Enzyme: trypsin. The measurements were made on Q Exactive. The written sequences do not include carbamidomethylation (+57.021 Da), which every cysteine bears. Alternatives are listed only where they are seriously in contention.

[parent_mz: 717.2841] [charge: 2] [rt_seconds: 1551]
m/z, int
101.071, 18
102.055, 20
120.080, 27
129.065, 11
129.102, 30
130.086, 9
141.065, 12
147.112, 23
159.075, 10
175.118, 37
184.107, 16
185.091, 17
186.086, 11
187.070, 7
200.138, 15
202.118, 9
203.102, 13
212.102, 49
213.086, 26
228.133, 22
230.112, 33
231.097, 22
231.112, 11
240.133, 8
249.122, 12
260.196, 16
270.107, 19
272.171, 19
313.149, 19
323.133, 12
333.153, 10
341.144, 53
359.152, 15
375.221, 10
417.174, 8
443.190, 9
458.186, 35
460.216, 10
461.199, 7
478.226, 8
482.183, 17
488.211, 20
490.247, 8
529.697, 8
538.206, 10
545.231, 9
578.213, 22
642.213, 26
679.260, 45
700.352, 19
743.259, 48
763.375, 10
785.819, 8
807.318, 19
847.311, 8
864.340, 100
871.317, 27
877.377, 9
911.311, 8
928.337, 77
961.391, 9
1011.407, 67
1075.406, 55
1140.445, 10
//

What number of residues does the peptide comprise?
Residues: 12.

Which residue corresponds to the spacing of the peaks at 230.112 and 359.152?
A difference of 129.040 is observed; it matches glutamate (E), residue mass 129.043.

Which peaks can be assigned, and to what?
[(175.12, "y1 +R"), (482.18, "y3 +CM[Oxidation]"), (642.21, "y4 +C"), (743.26, "y5 +T"), (871.32, "y6 +Q"), (928.34, "y7 +G"), (1075.41, "y8 +F"), (538.21, "y8^2"), (129.07, "b2 +AG"), (230.11, "b3 +T"), (359.15, "b4 +E"), (578.21, "y4-CH4SO"), (679.26, "y5-CH4SO"), (807.32, "y6-CH4SO"), (864.34, "y7-CH4SO"), (911.31, "y7-NH3"), (1011.41, "y8-CH4SO"), (529.70, "y8-NH3^2"), (1140.45, "y9-CH4SO"), (212.10, "b3-H2O"), (341.14, "b4-H2O"), (488.21, "b5-H2O"), (545.23, "b6-H2O"), (101.07, "a2"), (202.12, "a3"), (141.07, "internal-GT-H2O"), (159.08, "internal-GT"), (186.09, "internal-GQ"), (203.10, "internal-TE-CO"), (213.09, "internal-TE-H2O"), (231.10, "internal-TE"), (333.15, "internal-FGQ"), (102.06, "imm. E"), (120.08, "imm. F")]

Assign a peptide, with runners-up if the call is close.
AGTEFGQTCCM[Oxidation]R (prob. 99%)